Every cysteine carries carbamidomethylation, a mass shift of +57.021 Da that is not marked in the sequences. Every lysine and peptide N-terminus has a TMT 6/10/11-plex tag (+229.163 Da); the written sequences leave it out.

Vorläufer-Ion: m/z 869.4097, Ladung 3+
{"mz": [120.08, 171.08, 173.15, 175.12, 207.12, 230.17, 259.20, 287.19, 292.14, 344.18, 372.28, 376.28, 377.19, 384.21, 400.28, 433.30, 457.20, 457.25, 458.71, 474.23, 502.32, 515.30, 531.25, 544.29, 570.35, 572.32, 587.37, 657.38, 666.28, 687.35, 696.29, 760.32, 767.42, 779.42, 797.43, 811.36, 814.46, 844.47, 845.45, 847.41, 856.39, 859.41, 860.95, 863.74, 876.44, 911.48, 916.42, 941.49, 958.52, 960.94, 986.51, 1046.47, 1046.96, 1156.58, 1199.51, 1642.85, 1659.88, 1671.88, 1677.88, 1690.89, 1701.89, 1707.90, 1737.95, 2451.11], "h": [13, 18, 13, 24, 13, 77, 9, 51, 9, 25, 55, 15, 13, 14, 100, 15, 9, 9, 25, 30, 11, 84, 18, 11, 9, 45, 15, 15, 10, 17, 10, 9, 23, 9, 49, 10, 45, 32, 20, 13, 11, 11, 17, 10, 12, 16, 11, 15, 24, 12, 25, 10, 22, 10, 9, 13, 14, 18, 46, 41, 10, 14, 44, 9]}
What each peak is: y1 +R (175.12) | y4 +P[Oxidation]GE (474.23) | y6 +GR (687.35) | y6++ (344.18) | y9 +GGD (916.42) | y9++ (458.71) | y21++ (1046.47) | b1 +G (287.19) | b2 +L (400.28) | b3 +D (515.30) | b4 +G (572.32) | b8 (986.51) | b10 +P[Oxidation]G (1156.58) | y4-NH3 (457.20) | y12-NH3 (1199.51) | a1 (259.20) | a2 (372.28) | a8 (958.52) | internal P[Oxidation]G (171.08) | internal GPH (292.14) | immonium F (120.08) | whole tag (230.17) | y21++ isotope (1046.96)
Putative peptide: GLDGPP[Oxidation]GFP[Oxidation]GPHGQDGGDGRP[Oxidation]GER [35%]
Measured neutral mass: 2605.207 Da

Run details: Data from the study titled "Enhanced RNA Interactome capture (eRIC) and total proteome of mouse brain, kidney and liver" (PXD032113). organism=Mus musculus. Conditions of this sample: strain: C57BL/6J; genotype: wild type. Protein digestion was performed with trypsin. MS used: Orbitrap Fusion Lumos.